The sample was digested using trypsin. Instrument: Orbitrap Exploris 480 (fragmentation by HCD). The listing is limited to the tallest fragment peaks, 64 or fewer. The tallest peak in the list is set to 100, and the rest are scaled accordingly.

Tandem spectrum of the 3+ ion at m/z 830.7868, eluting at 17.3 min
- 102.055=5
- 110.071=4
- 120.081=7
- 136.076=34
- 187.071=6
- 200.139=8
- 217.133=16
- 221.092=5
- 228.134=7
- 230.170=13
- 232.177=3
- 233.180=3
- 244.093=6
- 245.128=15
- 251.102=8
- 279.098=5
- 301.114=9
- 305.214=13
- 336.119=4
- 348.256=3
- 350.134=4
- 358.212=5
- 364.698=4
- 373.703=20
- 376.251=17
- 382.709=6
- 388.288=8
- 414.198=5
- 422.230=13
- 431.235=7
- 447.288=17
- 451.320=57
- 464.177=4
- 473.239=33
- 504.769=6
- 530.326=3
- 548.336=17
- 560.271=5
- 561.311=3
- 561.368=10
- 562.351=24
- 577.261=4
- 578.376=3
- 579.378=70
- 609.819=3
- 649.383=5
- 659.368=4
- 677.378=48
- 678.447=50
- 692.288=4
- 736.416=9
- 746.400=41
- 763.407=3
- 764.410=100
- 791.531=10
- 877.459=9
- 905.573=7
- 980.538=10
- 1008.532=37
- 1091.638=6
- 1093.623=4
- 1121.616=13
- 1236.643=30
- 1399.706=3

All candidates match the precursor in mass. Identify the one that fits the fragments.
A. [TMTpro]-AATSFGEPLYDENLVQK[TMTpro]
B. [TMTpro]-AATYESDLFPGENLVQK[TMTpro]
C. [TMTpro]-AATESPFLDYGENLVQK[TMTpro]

Candidate C, [TMTpro]-AATESPFLDYGENLVQK[TMTpro].

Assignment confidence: 0.99
Fragment matches:
451.320 → y1
579.378 → y2
678.447 → y3
791.531 → y4
905.573 → y5
1091.638 → y7
376.251 → b1
447.288 → b2
548.336 → b3
677.378 → b4
764.410 → b5
1008.532 → b7
1121.616 → b8
1236.643 → b9
1399.706 → b10
561.368 → y2-H2O
562.351 → y2-NH3
530.326 → b3-H2O
659.368 → b4-H2O
746.400 → b5-H2O
348.256 → a1
649.383 → a4
736.416 → a5
980.538 → a7
1093.623 → a8
187.071 → internal GE
200.139 → internal NL-CO
217.133 → internal PF-CO
221.092 → internal YG
228.134 → internal NL
244.093 → internal EN
245.128 → internal PF
251.102 → internal DY-CO
279.098 → internal DY
301.114 → internal GEN
336.119 → internal DYG
350.134 → internal YGE
358.212 → internal PFL
414.198 → internal GENL
464.177 → internal YGEN
473.239 → internal PFLD
102.055 → immonium E
120.081 → immonium F
136.076 → immonium Y
305.214 → intact tag